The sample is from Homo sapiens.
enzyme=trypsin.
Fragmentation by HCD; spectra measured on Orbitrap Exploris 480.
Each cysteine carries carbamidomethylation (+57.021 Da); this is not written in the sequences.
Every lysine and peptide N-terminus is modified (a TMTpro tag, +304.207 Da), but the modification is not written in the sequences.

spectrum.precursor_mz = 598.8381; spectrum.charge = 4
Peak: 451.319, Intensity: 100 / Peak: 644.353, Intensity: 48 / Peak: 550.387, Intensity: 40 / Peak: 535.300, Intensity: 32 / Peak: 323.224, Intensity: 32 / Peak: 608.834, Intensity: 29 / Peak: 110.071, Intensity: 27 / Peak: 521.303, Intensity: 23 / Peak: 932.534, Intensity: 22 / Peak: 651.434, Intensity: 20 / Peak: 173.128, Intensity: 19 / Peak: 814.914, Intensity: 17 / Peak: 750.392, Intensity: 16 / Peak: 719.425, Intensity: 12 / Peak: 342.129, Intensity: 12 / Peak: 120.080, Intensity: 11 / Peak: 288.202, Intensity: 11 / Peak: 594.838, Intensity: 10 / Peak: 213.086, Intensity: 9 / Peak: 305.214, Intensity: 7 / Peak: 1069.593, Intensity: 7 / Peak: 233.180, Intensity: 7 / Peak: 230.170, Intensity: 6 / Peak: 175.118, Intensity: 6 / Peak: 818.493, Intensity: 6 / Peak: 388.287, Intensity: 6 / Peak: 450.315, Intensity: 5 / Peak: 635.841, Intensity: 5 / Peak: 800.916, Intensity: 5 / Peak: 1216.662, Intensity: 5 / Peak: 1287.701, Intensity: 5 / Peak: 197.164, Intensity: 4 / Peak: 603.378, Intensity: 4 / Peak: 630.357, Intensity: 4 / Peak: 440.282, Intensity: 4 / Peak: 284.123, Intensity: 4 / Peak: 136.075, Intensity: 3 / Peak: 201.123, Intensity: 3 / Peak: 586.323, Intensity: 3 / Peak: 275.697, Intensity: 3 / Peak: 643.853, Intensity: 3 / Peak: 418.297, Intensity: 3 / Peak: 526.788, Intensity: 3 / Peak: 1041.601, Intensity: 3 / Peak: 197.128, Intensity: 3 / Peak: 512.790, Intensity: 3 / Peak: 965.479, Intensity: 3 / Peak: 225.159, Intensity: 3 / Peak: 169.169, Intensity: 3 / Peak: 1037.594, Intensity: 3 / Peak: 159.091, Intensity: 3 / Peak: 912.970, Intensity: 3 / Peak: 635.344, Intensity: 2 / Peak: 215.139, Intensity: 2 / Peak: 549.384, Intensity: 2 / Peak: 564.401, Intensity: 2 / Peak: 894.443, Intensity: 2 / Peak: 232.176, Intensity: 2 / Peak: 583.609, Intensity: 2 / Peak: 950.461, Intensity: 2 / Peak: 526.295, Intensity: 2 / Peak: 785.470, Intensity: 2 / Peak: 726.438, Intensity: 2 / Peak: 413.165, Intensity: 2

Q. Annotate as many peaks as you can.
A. 451.32 [y1], 550.39 [y2], 275.70 [y2^2+], 651.43 [y3], 719.43 [b4], 818.49 [b5], 932.53 [b6], 1069.59 [b7], 535.30 [b7^2+], 1216.66 [b8], 608.83 [b8^2+], 1287.70 [b9], 644.35 [b9^2+], 750.39 [b11^2+], 814.91 [b12^2+], 526.30 [b7-18^2+], 526.79 [b7-17^2+], 635.34 [b9-18^2+], 635.84 [b9-17^2+], 912.97 [b14-18^2+], 1041.60 [a7], 173.13 [int. SL-28], 197.13 [int. LT-18], 201.12 [int. SL], 213.09 [int. PD], 215.14 [int. LT], 284.12 [int. APD], 342.13 [int. PDE], 413.17 [int. APDE], 110.07 [imm. H], 120.08 [imm. F], 305.21 [intact tag]

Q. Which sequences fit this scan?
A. VSLDVNHFAPDELTVK (99%)